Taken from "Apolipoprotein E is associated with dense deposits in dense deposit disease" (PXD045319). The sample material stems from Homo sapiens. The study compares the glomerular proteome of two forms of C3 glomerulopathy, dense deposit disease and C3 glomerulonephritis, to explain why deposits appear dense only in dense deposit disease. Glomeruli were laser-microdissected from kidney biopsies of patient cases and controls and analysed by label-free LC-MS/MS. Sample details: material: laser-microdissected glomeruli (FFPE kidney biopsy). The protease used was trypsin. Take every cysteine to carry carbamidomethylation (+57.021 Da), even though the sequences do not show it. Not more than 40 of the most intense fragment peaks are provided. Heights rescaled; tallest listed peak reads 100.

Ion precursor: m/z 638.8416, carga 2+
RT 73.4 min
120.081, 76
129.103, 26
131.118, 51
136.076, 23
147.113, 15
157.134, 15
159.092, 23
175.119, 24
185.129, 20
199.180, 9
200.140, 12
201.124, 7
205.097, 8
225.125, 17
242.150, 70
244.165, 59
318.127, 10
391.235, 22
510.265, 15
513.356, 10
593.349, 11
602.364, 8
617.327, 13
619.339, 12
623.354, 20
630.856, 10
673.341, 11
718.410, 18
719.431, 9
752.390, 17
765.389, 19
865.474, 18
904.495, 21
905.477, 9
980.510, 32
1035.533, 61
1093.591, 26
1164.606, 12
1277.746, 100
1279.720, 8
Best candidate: LQMWVDLFPK
Certainty: secure, 99%
Modifications: none; Elemental formula: C62H93N13O14S; Share of listed intensity explained: 45%; Bond coverage: 7 of 9; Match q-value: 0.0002; Species: Homo sapiens
Assignments:
120.081, 76 [imm. F]
129.103, 26 [y1-H2O]
131.118, 51 [n/a]
136.076, 23 [n/a]
147.113, 15 [y1]
157.134, 15 [n/a]
159.092, 23 [imm. W]
175.119, 24 [n/a]
185.129, 20 [n/a]
199.180, 9 [n/a]
200.140, 12 [n/a]
201.124, 7 [n/a]
205.097, 8 [n/a]
225.125, 17 [b2-NH3]
242.150, 70 [b2]
244.165, 59 [y2]
318.127, 10 [internal MW]
391.235, 22 [y3]
510.265, 15 [n/a]
513.356, 10 [n/a]
593.349, 11 [n/a]
602.364, 8 [n/a]
617.327, 13 [n/a]
619.339, 12 [y5]
623.354, 20 [n/a]
630.856, 10 [n/a]
673.341, 11 [n/a]
718.410, 18 [y6]
719.431, 9 [n/a]
752.390, 17 [n/a]
765.389, 19 [n/a]
865.474, 18 [n/a]
904.495, 21 [y7]
905.477, 9 [n/a]
980.510, 32 [n/a]
1035.533, 61 [y8]
1093.591, 26 [n/a]
1164.606, 12 [n/a]
1277.746, 100 [n/a]
1279.720, 8 [n/a]
Another precursor seems to contribute: LALDIEIATYR, 2+, precursor 639.36. Ions: 175.119 y1, 185.129 b2, 510.265 y4, 623.354 y5, 752.390 y6, 865.474 y7, 980.510 y8, 1093.591 y9